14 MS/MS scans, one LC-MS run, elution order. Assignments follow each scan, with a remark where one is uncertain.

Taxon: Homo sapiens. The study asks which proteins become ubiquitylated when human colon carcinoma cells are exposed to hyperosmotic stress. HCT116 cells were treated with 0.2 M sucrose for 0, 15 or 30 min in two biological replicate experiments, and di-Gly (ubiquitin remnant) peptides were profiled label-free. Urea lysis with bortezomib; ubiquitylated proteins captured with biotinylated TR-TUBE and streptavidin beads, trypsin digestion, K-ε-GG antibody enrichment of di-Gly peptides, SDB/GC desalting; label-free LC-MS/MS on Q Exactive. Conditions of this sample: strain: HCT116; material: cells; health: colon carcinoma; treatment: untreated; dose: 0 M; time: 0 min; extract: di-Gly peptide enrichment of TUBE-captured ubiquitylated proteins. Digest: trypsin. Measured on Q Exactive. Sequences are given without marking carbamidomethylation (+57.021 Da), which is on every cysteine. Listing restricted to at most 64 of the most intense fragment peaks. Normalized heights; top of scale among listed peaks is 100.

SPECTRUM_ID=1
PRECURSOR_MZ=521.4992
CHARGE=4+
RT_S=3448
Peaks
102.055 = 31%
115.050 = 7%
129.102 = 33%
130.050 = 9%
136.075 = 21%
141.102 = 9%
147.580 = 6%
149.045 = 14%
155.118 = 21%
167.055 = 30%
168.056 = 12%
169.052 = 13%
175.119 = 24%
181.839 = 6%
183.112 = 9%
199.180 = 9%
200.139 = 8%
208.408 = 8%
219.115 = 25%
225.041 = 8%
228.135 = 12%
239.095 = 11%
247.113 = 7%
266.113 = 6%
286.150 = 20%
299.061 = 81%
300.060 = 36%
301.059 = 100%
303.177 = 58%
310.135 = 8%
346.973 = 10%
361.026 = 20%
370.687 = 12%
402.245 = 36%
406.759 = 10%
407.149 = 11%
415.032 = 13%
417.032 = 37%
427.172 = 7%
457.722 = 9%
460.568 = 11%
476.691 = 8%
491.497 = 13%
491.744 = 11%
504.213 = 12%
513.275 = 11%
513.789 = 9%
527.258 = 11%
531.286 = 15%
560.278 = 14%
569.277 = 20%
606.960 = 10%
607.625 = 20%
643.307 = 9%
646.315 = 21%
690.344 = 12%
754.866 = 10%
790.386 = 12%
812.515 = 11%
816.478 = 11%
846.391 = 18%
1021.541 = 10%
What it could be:
#1 M[+15.9949]VQEAEK[+114.0429]YKAEDEVQR, 90%
#2 M[+15.9949]VQEAEKYK[+114.0429]AEDEVQR, 5%
The fragments leave the site open.
Modifications: oxidation on M1 and a diglycine remnant of ubiquitin on K7
Matched intensity: 37%
Bonds covered: 11 of 15
Organism: Homo sapiens
Order not shown by the fragments: M1-V2, Q3-E4, Y8-K9, A10-E11
Peak labels for the leading candidate: y2 = 303.18, y3 = 402.25, immonium E = 102.06, a2 = 219.12, y1 = 175.12, immonium Y = 136.08, y5 = 646.32, y2-NH3 = 286.15, y9++ = 569.28, y7 = 846.39, y4 = 531.29, y9-H2O++ = 560.28, y12++ = 790.39, y10++ = 690.34, b4 = 504.21, y4-H2O = 513.28, y10+++ = 460.57, y12+++ = 527.26, y11++ = 754.87, b2-CH4SO = 183.11, b2 = 247.11

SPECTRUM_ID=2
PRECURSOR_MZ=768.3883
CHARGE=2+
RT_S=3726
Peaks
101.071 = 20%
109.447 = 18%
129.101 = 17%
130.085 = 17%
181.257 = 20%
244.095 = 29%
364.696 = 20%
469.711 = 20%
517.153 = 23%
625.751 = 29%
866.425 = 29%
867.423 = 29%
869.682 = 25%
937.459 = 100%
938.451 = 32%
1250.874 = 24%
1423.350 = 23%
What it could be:
#1 ENLK[+114.0429]AAQEEYVK, 90%
Modifications: a diglycine remnant of ubiquitin on K4
Matched intensity: 51%
Bonds covered: 3 of 11
Organism: Homo sapiens
Order not shown by the fragments: E1-N2, L3-K4, A6-K12
Peak labels: y8 = 937.46, y7 isotope = 867.42, b2 = 244.10, y7 = 866.43, immonium Q = 101.07, y1-H2O = 129.10, y1-NH3 = 130.09

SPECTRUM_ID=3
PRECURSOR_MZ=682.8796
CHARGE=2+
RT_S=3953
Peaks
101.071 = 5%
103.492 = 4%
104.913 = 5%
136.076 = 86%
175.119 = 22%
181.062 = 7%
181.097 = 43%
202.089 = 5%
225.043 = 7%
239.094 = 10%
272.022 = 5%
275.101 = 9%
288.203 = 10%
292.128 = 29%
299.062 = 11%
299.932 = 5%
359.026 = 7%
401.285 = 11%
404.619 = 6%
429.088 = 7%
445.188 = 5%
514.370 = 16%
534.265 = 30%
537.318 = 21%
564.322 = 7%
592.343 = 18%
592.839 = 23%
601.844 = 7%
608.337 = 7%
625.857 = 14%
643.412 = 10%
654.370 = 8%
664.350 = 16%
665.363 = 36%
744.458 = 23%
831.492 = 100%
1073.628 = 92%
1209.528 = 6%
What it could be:
#1 YQK[+114.0429]STELLIR, 99%
Modifications: a diglycine remnant of ubiquitin on K3
Matched intensity: 69%
Bonds covered: 8 of 9
Order not shown by the fragments: Y1-Q2
Peak labels: y7 = 831.49, y8 = 1073.63, immonium Y = 136.08, b3 = 534.27, b2 = 292.13, y6 = 744.46, y9-NH3++ = 592.84, y1 = 175.12, y8++ = 537.32, y9-H2O++ = 592.34, y4 = 514.37, y3 = 401.29, y2 = 288.20, y5 = 643.41, b2-NH3 = 275.10, immonium Q = 101.07

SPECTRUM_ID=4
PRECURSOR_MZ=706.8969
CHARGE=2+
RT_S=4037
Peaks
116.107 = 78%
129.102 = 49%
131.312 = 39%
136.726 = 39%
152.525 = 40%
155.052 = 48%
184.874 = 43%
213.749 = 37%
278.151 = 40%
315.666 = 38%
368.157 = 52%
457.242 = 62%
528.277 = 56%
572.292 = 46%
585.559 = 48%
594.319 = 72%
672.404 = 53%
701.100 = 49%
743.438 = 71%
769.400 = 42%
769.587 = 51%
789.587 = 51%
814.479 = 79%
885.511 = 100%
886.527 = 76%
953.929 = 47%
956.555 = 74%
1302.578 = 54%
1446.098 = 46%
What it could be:
#1 VDK[+114.0429]AAAAAAALQAK, 90%
Modifications: a diglycine remnant of ubiquitin on K3
Matched intensity: 34%
Bonds covered: 5 of 13
Organism: Homo sapiens
Order not shown by the fragments: V1-K3, A8-K14
Peak labels: y10 = 885.51, y9 = 814.48, y11 = 956.56, y8 = 743.44, b3 = 457.24, b4 = 528.28, y7 = 672.40, y1-H2O = 129.10

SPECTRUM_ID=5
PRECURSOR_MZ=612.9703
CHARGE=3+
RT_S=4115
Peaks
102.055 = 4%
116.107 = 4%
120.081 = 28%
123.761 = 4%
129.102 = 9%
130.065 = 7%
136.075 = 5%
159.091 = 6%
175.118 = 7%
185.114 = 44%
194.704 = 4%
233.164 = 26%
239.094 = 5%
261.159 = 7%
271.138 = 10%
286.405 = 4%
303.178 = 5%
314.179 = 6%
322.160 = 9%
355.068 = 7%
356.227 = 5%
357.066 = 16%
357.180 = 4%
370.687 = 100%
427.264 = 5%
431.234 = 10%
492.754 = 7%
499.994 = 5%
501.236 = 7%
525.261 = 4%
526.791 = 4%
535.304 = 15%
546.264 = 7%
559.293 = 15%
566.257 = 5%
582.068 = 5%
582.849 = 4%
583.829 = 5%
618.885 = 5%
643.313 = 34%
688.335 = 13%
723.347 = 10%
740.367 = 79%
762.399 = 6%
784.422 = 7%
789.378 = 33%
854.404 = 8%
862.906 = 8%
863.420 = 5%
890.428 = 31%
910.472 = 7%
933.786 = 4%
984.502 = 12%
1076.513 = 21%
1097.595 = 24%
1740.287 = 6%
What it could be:
#1 IFGSNK[+114.0429]WTTEQQQR, 99%
Modifications: a diglycine remnant of ubiquitin on K6
Matched intensity: 29%
Bonds covered: 9 of 13
Organism: Homo sapiens
Order not shown by the fragments: I1-F2, G3-K6
Peak labels: y6 = 789.38, y7 = 890.43, immonium F = 120.08, a2 = 233.16, y8 = 1076.51, y4 = 559.29, y5 = 688.34, y3 = 431.23, y1 = 175.12, int. GSNK[+114.0429] = 501.24, b2 = 261.16, immonium W = 159.09, y2 = 303.18, immonium E = 102.06

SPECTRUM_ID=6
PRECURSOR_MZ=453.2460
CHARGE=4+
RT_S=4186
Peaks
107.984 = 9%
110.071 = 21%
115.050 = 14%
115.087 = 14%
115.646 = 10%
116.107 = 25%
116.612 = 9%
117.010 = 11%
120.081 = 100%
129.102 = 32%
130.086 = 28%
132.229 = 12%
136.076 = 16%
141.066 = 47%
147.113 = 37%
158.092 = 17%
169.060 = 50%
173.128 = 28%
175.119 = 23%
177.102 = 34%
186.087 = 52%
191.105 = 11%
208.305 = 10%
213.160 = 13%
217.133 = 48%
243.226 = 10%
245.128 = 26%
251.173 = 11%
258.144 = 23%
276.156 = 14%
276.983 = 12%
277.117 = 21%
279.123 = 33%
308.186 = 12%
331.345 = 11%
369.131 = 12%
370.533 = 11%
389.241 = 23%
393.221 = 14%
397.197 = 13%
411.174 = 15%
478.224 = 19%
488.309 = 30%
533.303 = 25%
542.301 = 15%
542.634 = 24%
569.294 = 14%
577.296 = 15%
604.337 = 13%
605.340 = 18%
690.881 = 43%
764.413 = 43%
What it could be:
#1 ANPFGGASHAK[+114.0429]GIVLEK, 90%
Modifications: a diglycine remnant of ubiquitin on K11
Matched intensity: 55%
Bonds covered: 7 of 16
Organism: Homo sapiens
Order not shown by the fragments: A1-N2, G5-I13
Peak labels: immonium F = 120.08, b2 = 186.09, b2-NH3 = 169.06, int. PF-CO = 217.13, y13++ = 690.88, y14++ = 764.41, y1 = 147.11, y1-H2O = 129.10, y4 = 488.31, y1-NH3 = 130.09, int. PF = 245.13, y15+++ isotope = 542.63, y3 = 389.24, y2-H2O = 258.14, immonium H = 110.07, a2 = 158.09, y15+++ = 542.30, y2 = 276.16, int. GG = 115.05, int. IV = 213.16

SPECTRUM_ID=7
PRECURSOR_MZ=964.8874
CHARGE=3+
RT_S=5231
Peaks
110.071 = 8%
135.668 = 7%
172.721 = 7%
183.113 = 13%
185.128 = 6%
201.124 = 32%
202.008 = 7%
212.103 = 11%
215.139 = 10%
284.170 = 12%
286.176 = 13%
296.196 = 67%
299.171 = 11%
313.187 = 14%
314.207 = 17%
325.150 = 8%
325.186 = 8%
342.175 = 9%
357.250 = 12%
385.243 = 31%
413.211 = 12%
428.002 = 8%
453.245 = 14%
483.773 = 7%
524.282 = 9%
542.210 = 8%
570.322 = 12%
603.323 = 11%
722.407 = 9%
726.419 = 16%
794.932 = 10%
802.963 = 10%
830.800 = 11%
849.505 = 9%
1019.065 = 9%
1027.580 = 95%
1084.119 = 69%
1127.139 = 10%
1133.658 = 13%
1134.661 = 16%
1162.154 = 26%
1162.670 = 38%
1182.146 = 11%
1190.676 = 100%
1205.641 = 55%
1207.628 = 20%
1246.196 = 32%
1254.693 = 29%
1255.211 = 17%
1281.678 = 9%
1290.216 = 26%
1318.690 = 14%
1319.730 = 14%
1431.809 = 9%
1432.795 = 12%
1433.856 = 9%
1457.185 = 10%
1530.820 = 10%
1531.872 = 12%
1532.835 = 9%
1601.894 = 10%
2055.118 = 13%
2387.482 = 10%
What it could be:
#1 VTIAQGGVLPNIQAVLLPKK[+114.0429]TESHHK, 45%
#2 VTIAQGGVLPNIQAVLLPK[+114.0429]KTESHHK, 45%
The fragments leave the site open.
Peak labels for the leading candidate: y21++ = 1190.68, y17++ = 1027.58, y18++ = 1084.12, b3-H2O = 296.20, y9 = 1205.64, b2 = 201.12, y22-NH3++ = 1246.20, b4 = 385.24, y22++ = 1254.69, y20++ = 1162.15, y23++ = 1290.22, b3 = 314.21, b8 = 726.42, int. IAQ = 313.19, int. PNIQ = 453.25, b2-H2O = 183.11, int. TIA = 286.18, y19++ = 1133.66, y2 = 284.17, a4 = 357.25, b6 = 570.32, y21-NH3++ = 1182.15, int. QAV = 299.17, y9++ = 603.32, int. PN = 212.10, int. TI = 215.14, y13 = 1601.89, y11 = 1431.81, int. QGGV = 342.18, int. PNIQA = 524.28, y17-NH3++ = 1019.07, immonium H = 110.07, int. LPN = 325.19, int. IA = 185.13

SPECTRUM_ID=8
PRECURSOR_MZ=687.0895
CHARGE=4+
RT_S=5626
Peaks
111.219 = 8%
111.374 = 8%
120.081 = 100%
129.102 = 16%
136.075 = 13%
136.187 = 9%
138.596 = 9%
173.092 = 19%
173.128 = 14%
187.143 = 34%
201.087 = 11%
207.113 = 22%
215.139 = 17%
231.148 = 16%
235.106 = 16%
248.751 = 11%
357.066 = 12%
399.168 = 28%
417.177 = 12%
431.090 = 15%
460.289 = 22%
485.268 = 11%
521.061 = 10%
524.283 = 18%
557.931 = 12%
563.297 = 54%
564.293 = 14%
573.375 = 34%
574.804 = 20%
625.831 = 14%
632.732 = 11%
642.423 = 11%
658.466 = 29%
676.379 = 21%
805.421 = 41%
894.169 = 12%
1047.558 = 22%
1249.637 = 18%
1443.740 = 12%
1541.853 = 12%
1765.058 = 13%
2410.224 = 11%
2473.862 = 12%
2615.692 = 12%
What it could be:
#1 EAFSLFDKDGDGTITTK[+114.0429]ELGTVMR, 90%
Modifications: a diglycine remnant of ubiquitin on K17
Matched intensity: 50%
Bonds covered: 6 of 23
Organism: Homo sapiens
Order not shown by the fragments: E1-A2, F3-T15, G20-R24
Peak labels: immonium F = 120.08, y5 = 563.30, y7 = 805.42, int. TI-CO = 187.14, y8 = 1047.56, int. FS-CO = 207.11, y6 = 676.38, y9++ = 574.80, a2 = 173.09, y8++ = 524.28, int. TI = 215.14, int. FS = 235.11, b4-H2O = 417.18, b2 = 201.09, int. K[+114.0429]EL = 485.27

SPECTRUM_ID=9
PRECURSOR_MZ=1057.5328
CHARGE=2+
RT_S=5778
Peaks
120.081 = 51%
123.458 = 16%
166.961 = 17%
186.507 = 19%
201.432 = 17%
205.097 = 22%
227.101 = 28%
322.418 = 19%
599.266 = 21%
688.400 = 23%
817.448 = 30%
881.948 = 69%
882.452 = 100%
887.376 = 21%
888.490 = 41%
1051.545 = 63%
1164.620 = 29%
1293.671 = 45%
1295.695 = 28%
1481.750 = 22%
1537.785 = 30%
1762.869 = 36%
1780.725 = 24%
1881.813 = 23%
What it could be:
#1 FGFPEGSVELYAEK[+114.0429]VATR, 90%
Modifications: a diglycine remnant of ubiquitin on K14
Matched intensity: 70%
Bonds covered: 8 of 17
Organism: Homo sapiens
Order not shown by the fragments: F1-G2, P4-V8, K14-R18
Peak labels: y15++ isotope = 882.45, y15++ = 881.95, y8 = 1051.55, immonium F = 120.08, y10 = 1293.67, y7 = 888.49, y15 = 1762.87, y6 = 817.45, y9 = 1164.62, int. PE = 227.10, y5 = 688.40, b2 = 205.10, int. PEGSVE = 599.27

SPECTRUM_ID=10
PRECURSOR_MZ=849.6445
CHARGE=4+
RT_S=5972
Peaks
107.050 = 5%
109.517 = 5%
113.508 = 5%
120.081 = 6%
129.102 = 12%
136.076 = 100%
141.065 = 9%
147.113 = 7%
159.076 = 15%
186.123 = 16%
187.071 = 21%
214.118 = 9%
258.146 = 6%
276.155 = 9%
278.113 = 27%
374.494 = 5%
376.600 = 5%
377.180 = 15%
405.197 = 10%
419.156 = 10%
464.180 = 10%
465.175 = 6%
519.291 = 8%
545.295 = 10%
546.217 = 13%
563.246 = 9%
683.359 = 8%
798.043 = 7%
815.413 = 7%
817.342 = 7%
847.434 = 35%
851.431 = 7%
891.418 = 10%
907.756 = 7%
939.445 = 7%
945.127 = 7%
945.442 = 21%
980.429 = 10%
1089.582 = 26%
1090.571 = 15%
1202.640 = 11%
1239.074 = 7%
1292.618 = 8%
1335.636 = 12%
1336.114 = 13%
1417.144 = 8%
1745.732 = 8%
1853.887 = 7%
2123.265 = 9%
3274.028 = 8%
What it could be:
#1 GEYNVYSTFQSHEPEFDYLK[+114.0429]SLEIEEK, 90%
Modifications: a diglycine remnant of ubiquitin on K20
Matched intensity: 67%
Bonds covered: 12 of 26
Order not shown by the fragments: G1-E2, Y3-N4, S7-E13, P14-D17, S21-I24
Peak labels: immonium Y = 136.08, y7 = 847.43, int. YN = 278.11, y8 = 1089.58, b2 = 187.07, int. NV-CO = 186.12, int. YNV = 377.18, a2 = 159.08, b5-NH3 = 546.22, y21++ = 1335.64, y1-H2O = 129.10, y9 = 1202.64, y3 = 405.20, b4 = 464.18, y8++ = 545.30, y2 = 276.16, b5 = 563.25, int. NV = 214.12, y22++ = 1417.14, int. YLK[+114.0429] = 519.29, y10++ = 683.36, y1 = 147.11, y22+++ = 945.13, y14 = 1853.89, y2-H2O = 258.15, immonium F = 120.08

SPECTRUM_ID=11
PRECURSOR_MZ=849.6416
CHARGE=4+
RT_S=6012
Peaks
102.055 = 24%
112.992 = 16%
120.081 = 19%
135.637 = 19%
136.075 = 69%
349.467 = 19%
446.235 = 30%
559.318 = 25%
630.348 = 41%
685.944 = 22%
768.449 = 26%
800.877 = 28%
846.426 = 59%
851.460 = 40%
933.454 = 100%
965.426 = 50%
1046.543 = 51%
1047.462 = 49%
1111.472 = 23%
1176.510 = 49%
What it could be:
#1 AK[+114.0429]VDEFPLCGHMVSDEYEQLSSEALEAAR, 90%
Modifications: a diglycine remnant of ubiquitin on K2
Matched intensity: 65%
Bonds covered: 8 of 28
Organism: Homo sapiens
Order not shown by the fragments: A1-E16, Y17-E18, S22-E23, E26-R29
Peak labels: y9 = 933.45, immonium Y = 136.08, y8 = 846.43, y10 = 1046.54, b16++ = 965.43, y6 = 630.35, y4 = 446.24, y5 = 559.32, immonium E = 102.06, b18++ = 1111.47, immonium F = 120.08

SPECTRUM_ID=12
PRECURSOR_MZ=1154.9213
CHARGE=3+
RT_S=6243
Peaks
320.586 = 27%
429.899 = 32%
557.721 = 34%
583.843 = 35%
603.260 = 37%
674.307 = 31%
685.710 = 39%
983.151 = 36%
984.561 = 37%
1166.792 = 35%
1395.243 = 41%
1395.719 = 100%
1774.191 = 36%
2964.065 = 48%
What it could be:
#1 ESDTGLAPPALWDLAADK[+114.0429]QTLQSEQPLQVAR, 60%
Peak labels: y24++ = 1395.24, b6 = 603.26, b7 = 674.31

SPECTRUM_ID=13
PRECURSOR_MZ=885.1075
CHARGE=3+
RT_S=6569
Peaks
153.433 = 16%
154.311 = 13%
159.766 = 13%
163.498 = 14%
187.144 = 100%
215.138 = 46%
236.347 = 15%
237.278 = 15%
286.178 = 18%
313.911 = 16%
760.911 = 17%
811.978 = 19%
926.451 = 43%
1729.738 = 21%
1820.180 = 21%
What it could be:
#1 TIAECLADELINAAK[+114.0429]GSSNSYAIK, 60%
Peak labels: a2 = 187.14, b2 = 215.14, y9 = 926.45, b3 = 286.18

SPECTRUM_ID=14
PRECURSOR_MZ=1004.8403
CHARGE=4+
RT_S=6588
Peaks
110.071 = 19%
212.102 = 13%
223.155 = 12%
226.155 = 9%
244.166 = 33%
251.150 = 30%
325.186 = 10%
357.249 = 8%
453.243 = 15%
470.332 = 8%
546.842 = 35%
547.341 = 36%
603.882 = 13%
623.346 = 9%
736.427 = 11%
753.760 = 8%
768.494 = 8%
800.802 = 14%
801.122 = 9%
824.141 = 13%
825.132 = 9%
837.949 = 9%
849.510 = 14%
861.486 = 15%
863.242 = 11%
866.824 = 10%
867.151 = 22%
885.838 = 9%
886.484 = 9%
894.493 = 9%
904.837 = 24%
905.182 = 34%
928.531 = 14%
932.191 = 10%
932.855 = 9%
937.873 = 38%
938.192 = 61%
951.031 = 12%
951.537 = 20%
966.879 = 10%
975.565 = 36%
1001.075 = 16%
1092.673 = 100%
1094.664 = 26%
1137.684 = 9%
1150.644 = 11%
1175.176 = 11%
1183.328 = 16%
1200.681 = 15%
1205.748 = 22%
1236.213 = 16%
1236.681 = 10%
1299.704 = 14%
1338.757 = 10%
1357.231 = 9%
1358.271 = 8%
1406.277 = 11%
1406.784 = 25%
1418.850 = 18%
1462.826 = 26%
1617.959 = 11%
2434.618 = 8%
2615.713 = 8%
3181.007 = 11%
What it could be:
#1 HLQLAIRNDEELNKLLGKVTIAQGGVLPNIQAVLLPK, 90%
Modifications: none
Matched intensity: 61%
Bonds covered: 15 of 36
Order not shown by the fragments: H1-L2, Q3-K14, G17-I21, P28-I30, Q31-V33, P36-K37
Peak labels: y10 = 1092.67, b26+++ = 937.87, y10++ isotope = 547.34, b27+++ = 975.57, y10++ = 546.84, y2 = 244.17, b2 = 251.15, b27++ = 1462.83, b26++ isotope = 1406.78, b25+++ = 904.84, b23+++ isotope = 867.15, y11 = 1205.75, b16++ isotope = 951.54, immonium H = 110.07, y14 = 1418.85, int. PNIQ = 453.24, b8-H2O = 928.53, int. PN = 212.10, b22+++ = 824.14, b16++ = 951.03, a2 = 223.16, b26++ = 1406.28, y16 = 1617.96, b23+++ = 866.82, int. LPN = 325.19, b14++ = 837.95, b24+++ = 885.84, b15++ = 894.49, int. PNIQAV = 623.35, y2-H2O = 226.16, y4 = 470.33, y7 = 768.49, y3 = 357.25